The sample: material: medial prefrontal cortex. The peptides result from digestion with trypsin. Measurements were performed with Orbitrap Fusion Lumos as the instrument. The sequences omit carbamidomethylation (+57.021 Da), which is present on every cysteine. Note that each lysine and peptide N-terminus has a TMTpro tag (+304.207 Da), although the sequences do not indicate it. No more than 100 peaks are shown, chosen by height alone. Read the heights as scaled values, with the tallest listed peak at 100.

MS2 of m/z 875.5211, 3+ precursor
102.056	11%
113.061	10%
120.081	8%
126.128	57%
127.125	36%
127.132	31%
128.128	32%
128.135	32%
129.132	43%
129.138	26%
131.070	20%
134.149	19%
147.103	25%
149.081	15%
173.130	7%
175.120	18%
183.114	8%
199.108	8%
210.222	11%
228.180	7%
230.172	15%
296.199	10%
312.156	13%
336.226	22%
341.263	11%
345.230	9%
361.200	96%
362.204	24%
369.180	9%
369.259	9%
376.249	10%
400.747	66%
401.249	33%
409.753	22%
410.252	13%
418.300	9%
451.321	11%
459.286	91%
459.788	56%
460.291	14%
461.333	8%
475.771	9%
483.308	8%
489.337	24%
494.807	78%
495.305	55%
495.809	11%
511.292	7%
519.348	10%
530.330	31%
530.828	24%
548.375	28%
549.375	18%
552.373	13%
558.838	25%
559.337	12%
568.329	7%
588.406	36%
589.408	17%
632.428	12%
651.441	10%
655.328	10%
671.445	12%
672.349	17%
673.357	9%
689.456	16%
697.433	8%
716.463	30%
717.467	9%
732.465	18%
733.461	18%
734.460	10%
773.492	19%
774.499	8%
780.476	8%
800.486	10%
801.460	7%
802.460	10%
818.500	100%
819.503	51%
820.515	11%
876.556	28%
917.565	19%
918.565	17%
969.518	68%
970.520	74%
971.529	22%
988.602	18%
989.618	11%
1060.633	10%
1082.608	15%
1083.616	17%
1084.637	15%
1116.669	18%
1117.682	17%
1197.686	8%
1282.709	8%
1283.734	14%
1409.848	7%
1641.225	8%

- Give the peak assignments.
  175.120 = y1 +R, 361.200 = y2 +W, 672.349 = y5 +PVD, 969.518 = y8 +PTV, 1082.608 = y9 +L, 1282.709 = y11 +SL, 376.249 = b1 +A, 489.337 = b2 +L, 588.406 = b3 +V, 689.456 = b4 +T, 818.500 = b5 +E, 917.565 = b6 +V, 988.602 = b7 +A, 1116.669 = b9 +AG, 655.328 = y5-NH3, 671.445 = b4-H2O, 800.486 = b5-H2O, 296.199 = int. VPV, 312.156 = int. PVD, 102.056 = immonium E, 126.128 = reporter, 127.125 = reporter, 127.132 = reporter, 128.128 = reporter, 128.135 = reporter, 129.132 = reporter, 129.138 = reporter, 134.149 = reporter, 362.204 = y2 isotope, 589.408 = b3 isotope, 673.357 = y5 isotope, 819.503 = b5 isotope, 918.565 = b6 isotope, 970.520 = y8 isotope, 971.529 = y8 2nd isotope, 1083.616 = y9 isotope, 1117.682 = b9 isotope

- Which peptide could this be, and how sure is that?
  ALVTEVAAGLLSLLPTVPVDWR
ID confidence: 99%

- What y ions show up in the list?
  y1, y2, y5, y8, y9 and y11.

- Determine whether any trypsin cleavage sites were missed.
  None.

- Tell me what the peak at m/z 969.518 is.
  m/z 969.518 is assigned as y8, that is, the last 8 residues (PTVPVDWR), charge 1+.

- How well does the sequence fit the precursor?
  The m/z should be 875.5164 in theory, so the error is +5.4 ppm.